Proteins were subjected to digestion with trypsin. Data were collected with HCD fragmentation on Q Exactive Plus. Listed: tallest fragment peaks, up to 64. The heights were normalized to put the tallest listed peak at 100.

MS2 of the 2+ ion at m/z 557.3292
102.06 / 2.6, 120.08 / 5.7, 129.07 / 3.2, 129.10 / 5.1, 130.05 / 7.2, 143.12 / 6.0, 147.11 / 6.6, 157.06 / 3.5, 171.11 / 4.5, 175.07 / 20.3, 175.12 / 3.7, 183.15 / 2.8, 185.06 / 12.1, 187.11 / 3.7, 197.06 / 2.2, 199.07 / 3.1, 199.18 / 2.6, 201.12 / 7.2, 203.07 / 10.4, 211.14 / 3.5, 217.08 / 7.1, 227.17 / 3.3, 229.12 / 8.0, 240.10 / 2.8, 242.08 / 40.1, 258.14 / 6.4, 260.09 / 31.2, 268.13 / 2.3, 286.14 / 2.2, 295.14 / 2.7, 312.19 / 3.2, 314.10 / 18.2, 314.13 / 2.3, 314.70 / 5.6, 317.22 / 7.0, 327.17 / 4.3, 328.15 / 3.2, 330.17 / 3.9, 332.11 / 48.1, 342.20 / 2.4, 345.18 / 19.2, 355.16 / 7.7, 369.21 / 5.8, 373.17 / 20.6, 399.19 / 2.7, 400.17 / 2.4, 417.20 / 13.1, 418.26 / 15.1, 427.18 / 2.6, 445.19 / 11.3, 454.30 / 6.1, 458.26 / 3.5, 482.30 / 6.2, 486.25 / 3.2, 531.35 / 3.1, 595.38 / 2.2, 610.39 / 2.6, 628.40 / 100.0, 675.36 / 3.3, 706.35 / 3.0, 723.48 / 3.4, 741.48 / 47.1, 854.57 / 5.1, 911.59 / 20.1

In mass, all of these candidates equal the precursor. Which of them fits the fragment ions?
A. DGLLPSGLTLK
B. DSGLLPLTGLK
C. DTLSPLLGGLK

Option B: DSGLLPLTGLK.

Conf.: almost certain, 99%
Marked peaks: 628.40 y6; 741.48 y7; 242.08 b3-H2O; 260.09 b3; 373.17 b4; 175.07 a2; 911.59 y9; 345.18 a4; 418.26 y4; 185.06 b2-H2O; 203.07 b2; 355.16 b4-H2O; 317.22 y3; 147.11 y1; 258.14 int. SGL; 482.30 int. PLTGL; 143.12 int. GL-CO; 369.21 int. PLTG; 314.70 y6 2+; 129.10 y1-H2O; 854.57 y8; 171.11 int. GL; 211.14 int. LP; 458.26 a5; 723.48 y7-H2O; 227.17 int. LL; 486.25 b5; 312.19 int. PLT; 531.35 y5; 183.15 int. LP-CO; 610.39 y6-H2O; 199.18 int. LL-CO